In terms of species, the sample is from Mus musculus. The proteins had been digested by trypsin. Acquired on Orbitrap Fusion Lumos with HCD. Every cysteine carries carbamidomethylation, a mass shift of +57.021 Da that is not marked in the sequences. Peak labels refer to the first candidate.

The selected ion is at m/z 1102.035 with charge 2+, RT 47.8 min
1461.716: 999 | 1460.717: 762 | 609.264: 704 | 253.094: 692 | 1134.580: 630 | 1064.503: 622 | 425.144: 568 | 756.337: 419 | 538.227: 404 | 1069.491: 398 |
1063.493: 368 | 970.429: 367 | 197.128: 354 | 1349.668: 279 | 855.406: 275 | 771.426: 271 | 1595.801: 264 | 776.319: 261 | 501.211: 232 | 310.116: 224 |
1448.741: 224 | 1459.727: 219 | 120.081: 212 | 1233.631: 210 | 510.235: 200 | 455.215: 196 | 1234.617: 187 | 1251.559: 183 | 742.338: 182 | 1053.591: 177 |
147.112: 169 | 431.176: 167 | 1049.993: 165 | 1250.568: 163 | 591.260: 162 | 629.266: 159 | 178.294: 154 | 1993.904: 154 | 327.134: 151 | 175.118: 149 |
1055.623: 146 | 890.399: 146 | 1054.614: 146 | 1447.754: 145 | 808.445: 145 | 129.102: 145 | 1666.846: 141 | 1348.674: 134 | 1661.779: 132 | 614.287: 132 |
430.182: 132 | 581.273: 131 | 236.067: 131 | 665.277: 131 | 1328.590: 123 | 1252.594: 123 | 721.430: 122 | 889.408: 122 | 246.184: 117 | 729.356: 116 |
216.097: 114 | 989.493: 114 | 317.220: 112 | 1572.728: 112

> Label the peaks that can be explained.
147.112 (y1) | 246.184 (y2) | 721.430 (y6) | 808.445 (y7) | 1134.580 (y10) | 1233.631 (y11) | 1348.674 (y12) | 1447.754 (y13) | 253.094 (b2) | 310.116 (b3) | 425.144 (b4) | 538.227 (b5) | 609.264 (b6) | 756.337 (b7) | 855.406 (b8) | 970.429 (b9) | 1069.491 (b10) | 129.102 (y1-H2O) | 591.260 (b6-H2O) | 510.235 (a5) | 581.273 (a6) | 120.081 (immonium F)

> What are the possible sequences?
DHGDLAFVDVPNDSSFQIVK
Chance of being right: 0.99
Next best: nothing close

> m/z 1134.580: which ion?
m/z 1134.580 is y10: the last 10 residues (PNDSSFQIVK), charge 1+.

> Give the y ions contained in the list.
y1, y2, y6, y7, y10, y11, y12 and y13.

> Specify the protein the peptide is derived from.
Arginase-1 (Arg1, Q61176), residues 49 to 68.